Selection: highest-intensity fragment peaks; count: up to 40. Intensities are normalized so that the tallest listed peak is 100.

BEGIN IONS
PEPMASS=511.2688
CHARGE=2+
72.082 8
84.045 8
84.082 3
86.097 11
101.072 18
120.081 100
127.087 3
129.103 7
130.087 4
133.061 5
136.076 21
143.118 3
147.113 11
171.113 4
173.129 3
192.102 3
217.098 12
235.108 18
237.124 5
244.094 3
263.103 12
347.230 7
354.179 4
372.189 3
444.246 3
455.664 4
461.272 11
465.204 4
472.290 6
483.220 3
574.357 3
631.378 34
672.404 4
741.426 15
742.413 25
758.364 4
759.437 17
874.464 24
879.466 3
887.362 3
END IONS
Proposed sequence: FDQGINSIK 99%
Chemical formula: C45H72N12O15 | Precursor mass error: -0.9 ppm | Intensity explained: 78% | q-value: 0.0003 | Stretches of unproven order: S7-I8
Fragment assignments: {"y(1)": 147.11, "y(3)": 347.23, "y(4)": 461.27, "y(5)": 574.36, "y(6)": 631.38, "y(7)": 759.44, "y(8)": 874.46, "b(2)": 263.10, "y(1)-H2O": 129.10, "y(1)-NH3": 130.09, "y(4)-NH3": 444.25, "y(7)-H2O": 741.43, "y(7)-NH3": 742.41, "a(2)": 235.11, "int GI-CO": 143.12, "int GI": 171.11, "int DQ": 244.09, "int GINS": 372.19, "imm. Q-NH3": 84.05, "imm. K-NH3": 84.08, "imm. L/I": 86.10, "imm. Q": 101.07, "imm. F": 120.08}

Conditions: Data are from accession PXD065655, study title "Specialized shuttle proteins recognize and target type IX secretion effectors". This one is from Flavobacterium johnsoniae. Cells cross-linked with DSSO, lysed in DDM, anti-GFP agarose pull-down, short SDS-PAGE stacking, in-gel trypsin digest; nanoLC C18 50 cm, Q Exactive Plus, data-dependent top-10 HCD, label-free quantification. The sample: strain: CJ1827 (streptomycin-resistant derivative of ATCC 17061); material: cell lysate; medium: Casitone Yeast Extract (CYE); extract: anti-GFP co-immunoprecipitation after DSSO cross-linking. The enzyme used for digestion was trypsin. The mass spectrometer was Q Exactive Plus. Processing: isotope clusters collapsed and converted to charge 1; other peaks left as measured.